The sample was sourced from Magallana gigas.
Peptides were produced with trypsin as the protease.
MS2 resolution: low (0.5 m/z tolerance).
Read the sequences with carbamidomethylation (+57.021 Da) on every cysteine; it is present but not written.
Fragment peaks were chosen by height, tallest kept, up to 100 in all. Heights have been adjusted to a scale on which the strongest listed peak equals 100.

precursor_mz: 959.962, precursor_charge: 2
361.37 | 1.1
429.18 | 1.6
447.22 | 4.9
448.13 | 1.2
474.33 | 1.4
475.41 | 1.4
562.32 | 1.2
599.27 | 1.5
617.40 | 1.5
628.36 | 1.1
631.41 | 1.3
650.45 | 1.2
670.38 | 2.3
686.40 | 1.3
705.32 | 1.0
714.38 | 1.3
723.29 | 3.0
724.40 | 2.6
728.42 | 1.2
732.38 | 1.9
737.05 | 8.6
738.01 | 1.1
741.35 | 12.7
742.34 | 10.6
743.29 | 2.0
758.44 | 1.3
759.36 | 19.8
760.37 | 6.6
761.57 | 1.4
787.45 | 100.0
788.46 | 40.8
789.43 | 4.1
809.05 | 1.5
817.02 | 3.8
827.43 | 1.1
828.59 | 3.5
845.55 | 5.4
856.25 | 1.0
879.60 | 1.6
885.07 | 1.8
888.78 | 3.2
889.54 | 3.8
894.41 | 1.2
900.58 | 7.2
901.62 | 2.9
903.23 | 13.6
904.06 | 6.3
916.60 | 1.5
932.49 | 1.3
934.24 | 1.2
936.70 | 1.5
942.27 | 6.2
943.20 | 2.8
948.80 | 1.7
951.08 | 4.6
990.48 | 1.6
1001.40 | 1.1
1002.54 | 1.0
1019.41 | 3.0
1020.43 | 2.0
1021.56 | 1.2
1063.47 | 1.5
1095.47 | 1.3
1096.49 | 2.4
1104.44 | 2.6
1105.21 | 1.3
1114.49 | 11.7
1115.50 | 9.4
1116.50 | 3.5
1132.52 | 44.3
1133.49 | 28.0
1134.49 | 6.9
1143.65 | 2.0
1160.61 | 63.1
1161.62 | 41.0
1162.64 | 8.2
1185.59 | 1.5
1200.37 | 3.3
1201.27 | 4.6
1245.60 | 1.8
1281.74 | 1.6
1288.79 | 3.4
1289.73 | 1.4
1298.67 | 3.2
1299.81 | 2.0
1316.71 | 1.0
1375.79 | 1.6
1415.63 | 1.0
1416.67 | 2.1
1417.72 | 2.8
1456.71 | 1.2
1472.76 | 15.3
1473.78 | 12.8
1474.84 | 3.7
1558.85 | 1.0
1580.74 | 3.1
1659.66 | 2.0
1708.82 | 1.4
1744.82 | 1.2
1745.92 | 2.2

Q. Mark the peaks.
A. 787.45 (y6+), 900.58 (y7+), 1160.61 (y9+), 1288.79 (y10+), 1472.76 (y12+), 737.05 (y12++), 817.02 (y13++), 845.55 (y14++), 447.22 (b5+), 759.36 (b8+), 1019.41 (b10+), 1132.52 (b11+), 1143.65 (y9-NH3+), 741.35 (b8-H2O+), 1114.49 (b11-H2O+), 1298.67 (b13-H2O+), 1417.72 (a14+), 951.08 (precursor-H2O++), 448.13 (b5+ 13C), 760.37 (b8+ 13C), 788.46 (y6+ 13C), 901.62 (y7+ 13C), 1020.43 (b10+ 13C), 1133.49 (b11+ 13C), 1161.62 (y9+ 13C), 1289.73 (y10+ 13C), 1299.81 (b13-H2O+ 13C), 1473.78 (y12+ 13C)

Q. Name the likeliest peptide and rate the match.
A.
#1 AASGCPSQPYIPSELWR	secure, 99%

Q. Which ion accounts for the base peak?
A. The peak at m/z 787.45 is the ion y6+, which here means the last 6 residues (PSELWR), charge 1+.

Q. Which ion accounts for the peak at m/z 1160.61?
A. m/z 1160.61 is labelled y9+, which refers to the last 9 residues (PYIPSELWR), charge 1+.

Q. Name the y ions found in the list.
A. y6, y7, y9, y10, y12, y13 and y14.